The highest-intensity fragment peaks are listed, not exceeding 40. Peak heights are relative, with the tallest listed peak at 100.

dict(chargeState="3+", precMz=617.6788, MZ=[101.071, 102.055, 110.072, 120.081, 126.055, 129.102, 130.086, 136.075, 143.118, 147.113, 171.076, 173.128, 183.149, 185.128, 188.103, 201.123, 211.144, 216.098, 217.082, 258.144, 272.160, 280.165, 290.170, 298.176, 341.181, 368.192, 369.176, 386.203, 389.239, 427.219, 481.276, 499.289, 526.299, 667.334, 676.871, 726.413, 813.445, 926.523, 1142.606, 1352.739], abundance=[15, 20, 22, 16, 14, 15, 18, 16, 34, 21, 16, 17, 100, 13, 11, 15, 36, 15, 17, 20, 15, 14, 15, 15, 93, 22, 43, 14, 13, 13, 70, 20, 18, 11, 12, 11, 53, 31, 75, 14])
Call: QSGIIPISELSSLHVE[+14.0157]K
ID confidence: fairly confident, 90%
Modifications: methylation on E16
Precursor error: -0.2 ppm
Backbone bonds with an ion: 11 of 16
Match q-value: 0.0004
Species: Bacillus subtilis
Fragment matches: a1 = 101.07, imm(E) = 102.06, imm(H) = 110.07, y1-H2O = 129.10, y1-NH3 = 130.09, y1 = 147.11, internal IS-CO = 173.13, internal IP-CO = 183.15, a2 = 188.10, internal IS = 201.12, internal IP = 211.14, b2 = 216.10, internal SE = 217.08, internal SGI = 258.14, y2-H2O = 272.16, internal PIS-H2O = 280.17, y2 = 290.17, internal PIS = 298.18, b4-H2O = 368.19, b4-NH3 = 369.18, b4 = 386.20, y3 = 389.24, internal PISE = 427.22, b5-H2O = 481.28, b5 = 499.29, y4 = 526.30, y12²⁺ = 676.87, y6 = 726.41, y7 = 813.45, y8 = 926.52, y10 = 1142.61, y12 = 1352.74

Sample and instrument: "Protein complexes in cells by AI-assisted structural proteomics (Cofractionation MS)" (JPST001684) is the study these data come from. organism=Bacillus subtilis subsp. subtilis str. 168. Sample conditions: strain: 168. Proteins were digested with trypsin. The instrument was Q Exactive.